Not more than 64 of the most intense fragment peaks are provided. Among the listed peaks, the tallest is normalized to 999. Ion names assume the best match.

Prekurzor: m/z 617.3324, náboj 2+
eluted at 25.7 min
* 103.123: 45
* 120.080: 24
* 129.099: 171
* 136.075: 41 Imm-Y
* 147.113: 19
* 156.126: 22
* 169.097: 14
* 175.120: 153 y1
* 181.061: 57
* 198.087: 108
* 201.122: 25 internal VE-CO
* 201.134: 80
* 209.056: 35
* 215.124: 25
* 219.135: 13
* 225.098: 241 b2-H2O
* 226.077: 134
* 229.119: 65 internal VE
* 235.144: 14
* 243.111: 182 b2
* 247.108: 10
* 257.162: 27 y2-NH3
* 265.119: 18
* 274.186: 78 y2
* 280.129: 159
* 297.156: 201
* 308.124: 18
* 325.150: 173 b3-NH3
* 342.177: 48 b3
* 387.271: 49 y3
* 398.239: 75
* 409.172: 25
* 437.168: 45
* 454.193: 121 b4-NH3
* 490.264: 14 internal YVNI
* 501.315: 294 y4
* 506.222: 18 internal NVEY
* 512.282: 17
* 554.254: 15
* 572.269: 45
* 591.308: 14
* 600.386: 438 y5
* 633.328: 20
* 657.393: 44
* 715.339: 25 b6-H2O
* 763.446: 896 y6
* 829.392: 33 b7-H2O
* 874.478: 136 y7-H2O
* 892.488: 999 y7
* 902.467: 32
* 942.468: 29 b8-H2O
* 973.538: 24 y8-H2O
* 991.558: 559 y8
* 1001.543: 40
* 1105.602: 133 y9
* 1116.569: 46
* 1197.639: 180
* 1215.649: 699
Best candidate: QNVEYVNIVR
Confidence: 99%
Calculated monoisotopic mass: 1232.6513 Da
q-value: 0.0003
Precursor neutral mass: 1232.650 Da
Order not shown by the fragments: none

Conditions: The digest was prepared with trypsin.